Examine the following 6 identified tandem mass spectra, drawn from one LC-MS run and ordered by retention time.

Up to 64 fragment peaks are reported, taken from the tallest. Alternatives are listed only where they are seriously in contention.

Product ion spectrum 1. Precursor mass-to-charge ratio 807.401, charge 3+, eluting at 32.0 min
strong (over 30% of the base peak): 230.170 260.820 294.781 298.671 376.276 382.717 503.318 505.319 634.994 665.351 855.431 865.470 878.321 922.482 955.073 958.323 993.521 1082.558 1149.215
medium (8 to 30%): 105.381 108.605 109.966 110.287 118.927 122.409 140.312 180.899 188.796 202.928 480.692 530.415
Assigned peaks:
230.170	tag ion
298.671	b3^2
376.276	y1
505.319	y2
665.351	y3
855.431	b5
865.470	y5
922.482	y6
993.521	y7
1082.558	b7
Potential peptides:
1) (tmt)-HTQVC(cam)INGQC(cam)AGSIC(cam)EK(tmt): near certain, 99%
Modified residues: a TMT 6/10/11-plex tag on the N-terminus, carbamidomethylation on C5, carbamidomethylation on C10, carbamidomethylation on C15 and a TMT 6/10/11-plex tag on K17
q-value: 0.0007
From protein: Disintegrin and metalloproteinase domain-containing protein 10 (ADAM10, A0ABI7YMQ8)
Measured neutral mass: 2419.181 Da

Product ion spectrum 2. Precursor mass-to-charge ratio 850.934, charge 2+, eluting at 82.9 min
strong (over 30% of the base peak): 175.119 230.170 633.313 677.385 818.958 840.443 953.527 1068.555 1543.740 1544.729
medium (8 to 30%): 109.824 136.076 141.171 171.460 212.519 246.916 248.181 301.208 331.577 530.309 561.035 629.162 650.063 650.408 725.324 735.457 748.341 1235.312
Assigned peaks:
136.076	Y immonium
175.119	y1
230.170	tag ion
301.208	b1
530.309	b4
633.313	y5
677.385	b5
748.341	y6
840.443	b6
953.527	b7
1068.555	b8
Potential peptides:
1) (tmt)-AGTAFYIDQC(cam)AVR: near certain, 99%
Modified residues: a TMT 6/10/11-plex tag on the N-terminus and carbamidomethylation on C10
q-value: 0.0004
From protein: VWFA domain-containing protein (VWA8, A0ABI7Y807)
Measured neutral mass: 1699.853 Da

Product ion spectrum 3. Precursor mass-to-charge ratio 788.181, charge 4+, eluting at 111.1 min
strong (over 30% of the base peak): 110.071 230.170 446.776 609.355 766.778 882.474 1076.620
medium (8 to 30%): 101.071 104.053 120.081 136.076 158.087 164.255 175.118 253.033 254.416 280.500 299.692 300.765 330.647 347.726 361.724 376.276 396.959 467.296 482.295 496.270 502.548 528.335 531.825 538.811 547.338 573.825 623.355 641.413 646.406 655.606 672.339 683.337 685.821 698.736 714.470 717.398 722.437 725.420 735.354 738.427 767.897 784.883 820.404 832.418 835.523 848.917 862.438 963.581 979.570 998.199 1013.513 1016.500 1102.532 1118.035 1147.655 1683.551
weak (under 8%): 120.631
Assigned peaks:
101.071	Q immonium
110.071	H immonium
175.118	y1
230.170	tag ion
361.724	b4^2
446.776	b6^2
482.295	b7^2
496.270	b2
538.811	y11^2
609.355	b3
722.437	b4
738.427	y7
835.523	b5
963.581	b7
979.570	y10
1076.620	y11
1147.655	y12
Potential peptides:
1) (tmt)-HELLLGAAGSGPGAGQQQTAPGALLQAGPPR: very likely, 90%
Modified residues: a TMT 6/10/11-plex tag on the N-terminus
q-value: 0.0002
From protein: Uncharacterized protein (SNRNP40, A0ABI7YRE4)
Measured neutral mass: 3148.695 Da

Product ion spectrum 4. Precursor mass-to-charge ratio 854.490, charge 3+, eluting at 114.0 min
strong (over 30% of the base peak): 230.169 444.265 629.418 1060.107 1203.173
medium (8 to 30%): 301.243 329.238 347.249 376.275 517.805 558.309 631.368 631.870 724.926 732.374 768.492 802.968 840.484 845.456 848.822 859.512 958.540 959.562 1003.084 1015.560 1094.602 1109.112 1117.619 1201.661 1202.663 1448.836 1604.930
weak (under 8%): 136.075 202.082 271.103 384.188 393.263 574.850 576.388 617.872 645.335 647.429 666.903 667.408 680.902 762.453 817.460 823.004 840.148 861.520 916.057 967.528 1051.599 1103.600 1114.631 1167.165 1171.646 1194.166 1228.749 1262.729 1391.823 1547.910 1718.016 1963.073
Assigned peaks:
230.169	tag ion
376.275	y1
517.805	b5^2
576.388	y3
629.418	y4-H2O
631.368	b7^2
631.870	b7^2 isotope
647.429	y4
680.902	b8^2
762.453	y5
861.520	y6
1201.661	y10
1202.663	y10 isotope
Potential peptides:
1) (tmt)-K(tmt)QGFDLNVPGGEVDASLK(tmt): very likely, 90%
Modified residues: a TMT 6/10/11-plex tag on the N-terminus, a TMT 6/10/11-plex tag on K1 and a TMT 6/10/11-plex tag on K18
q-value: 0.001
From protein: AHNAK nucleoprotein (AHNAK, A0ABI8ARF9)
Measured neutral mass: 2560.448 Da

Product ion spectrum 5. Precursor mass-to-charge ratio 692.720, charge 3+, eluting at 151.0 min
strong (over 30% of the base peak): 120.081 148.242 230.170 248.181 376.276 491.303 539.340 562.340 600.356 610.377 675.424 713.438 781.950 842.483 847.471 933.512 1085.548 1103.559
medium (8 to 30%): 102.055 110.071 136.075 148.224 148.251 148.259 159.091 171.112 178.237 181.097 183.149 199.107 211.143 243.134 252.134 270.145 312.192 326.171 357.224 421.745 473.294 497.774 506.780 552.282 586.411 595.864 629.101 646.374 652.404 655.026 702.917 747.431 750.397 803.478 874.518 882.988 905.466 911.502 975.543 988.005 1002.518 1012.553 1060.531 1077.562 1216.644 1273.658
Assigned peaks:
102.055	E immonium
230.170	tag ion
376.276	y1
473.294	y2-H2O
491.303	y2
562.340	y3
600.356	b3
675.424	y4
713.438	b4
803.478	y5
842.483	b5
874.518	y6
1002.518	b6
1085.548	b7-H2O
1103.559	b7
1273.658	b9
Potential peptides:
1) (tmt)-IQELEC(cam)TVAQLADK(tmt): near certain, 99%
Modified residues: a TMT 6/10/11-plex tag on the N-terminus, carbamidomethylation on C6 and a TMT 6/10/11-plex tag on K14
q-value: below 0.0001
From protein: KN motif and ankyrin repeat domains 4 (KANK4, A0ABI7ZYX9)
Measured neutral mass: 2075.138 Da

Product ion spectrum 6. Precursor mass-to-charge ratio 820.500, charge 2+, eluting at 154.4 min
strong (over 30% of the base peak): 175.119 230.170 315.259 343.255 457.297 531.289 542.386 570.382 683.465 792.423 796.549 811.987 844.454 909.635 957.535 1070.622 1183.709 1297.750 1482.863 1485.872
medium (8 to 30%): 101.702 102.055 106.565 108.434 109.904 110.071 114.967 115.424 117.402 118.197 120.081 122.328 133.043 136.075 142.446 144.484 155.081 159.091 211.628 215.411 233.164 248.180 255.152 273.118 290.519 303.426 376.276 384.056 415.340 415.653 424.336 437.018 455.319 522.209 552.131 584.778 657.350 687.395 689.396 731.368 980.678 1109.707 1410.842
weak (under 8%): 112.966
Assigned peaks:
102.055	E immonium
175.119	y1
230.170	tag ion
273.118	y2-NH3
315.259	a1
343.255	b1
457.297	b2
531.289	y5
542.386	a3
570.382	b3
683.465	b4
731.368	y7
796.549	b5
811.987	precursor-NH3^2
844.454	y8
909.635	b6
957.535	y9
980.678	b7
1070.622	y10
1109.707	b8
1183.709	y11
1297.750	y12
Potential peptides:
1) (tmt)-LNIIIIAEGAIDR: near certain, 99%
Modified residues: a TMT 6/10/11-plex tag on the N-terminus
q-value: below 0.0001
From protein: ATP-dependent 6-phosphofructokinase (PFKL, A0ABI7XWV2)
Measured neutral mass: 1638.985 Da

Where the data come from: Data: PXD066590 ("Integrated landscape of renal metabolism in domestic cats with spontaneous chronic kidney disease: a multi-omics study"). Organism: Felis catus. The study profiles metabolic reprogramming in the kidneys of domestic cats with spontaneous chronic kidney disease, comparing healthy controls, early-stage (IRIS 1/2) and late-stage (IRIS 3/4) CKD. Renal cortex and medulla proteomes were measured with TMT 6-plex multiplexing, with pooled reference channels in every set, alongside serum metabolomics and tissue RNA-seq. Recorded for this sample: material: kidney medulla. Digestion was done with trypsin. MS/MS acquired on Orbitrap Fusion Lumos.